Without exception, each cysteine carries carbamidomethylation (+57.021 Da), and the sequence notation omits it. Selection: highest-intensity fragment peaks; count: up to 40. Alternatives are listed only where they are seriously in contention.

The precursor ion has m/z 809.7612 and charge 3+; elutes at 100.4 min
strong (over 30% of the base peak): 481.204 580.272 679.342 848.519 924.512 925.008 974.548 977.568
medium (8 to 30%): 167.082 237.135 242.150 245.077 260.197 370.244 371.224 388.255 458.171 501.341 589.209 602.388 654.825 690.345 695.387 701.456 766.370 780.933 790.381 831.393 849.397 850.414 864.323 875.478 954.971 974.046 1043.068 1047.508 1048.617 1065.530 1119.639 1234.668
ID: [Formyl]-SEVHVVSTPTKDAAEFVTIQLK
Confidence in the match: 0.85
Could also be: S[Formyl]EVHVVSTPTKDAAEFVTIQLK, probability 0.05
The peaks do not settle the modification site.
Mods: formylation on the N-terminus
Mass error: -3.1 ppm
Matched intensity: 80%
Bond coverage: 18 of 21
From protein: Vitellogenin (NEMVEDRAFT_v1g205229, A7S177)
Position in protein: 1104-1125
Taxon: Nematostella vectensis
Order taken from the database: S1-E2, P9-T10, L21-K22
Ions assigned (first sequence): 260.197 -> y2, 388.255 -> y3, 501.341 -> y4, 602.388 -> y5, 701.456 -> y6, 848.519 -> y7, 977.568 -> y8, 1119.639 -> y10, 1234.668 -> y11, 780.933 -> y14++, 924.512 -> y17++, 974.046 -> y18++, 695.387 -> y19+++, 245.077 -> b2, 481.204 -> b4, 580.272 -> b5, 679.342 -> b6, 766.370 -> b7, 1065.530 -> b10, 654.825 -> b12++, 690.345 -> b13++, 790.381 -> b15++, 370.244 -> y3-H2O, 371.224 -> y3-NH3, 1047.508 -> b10-H2O, 954.971 -> b18-H2O++, 237.135 -> VH internal, 242.150 -> IQ internal, 925.008 -> y17++ iso1, 974.548 -> y18++ iso1

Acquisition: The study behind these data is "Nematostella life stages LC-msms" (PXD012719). The sample analysed here came from Nematostella vectensis. Digestion protease: trypsin. For these measurements the instrument was Q Exactive and fragmentation was done by HCD.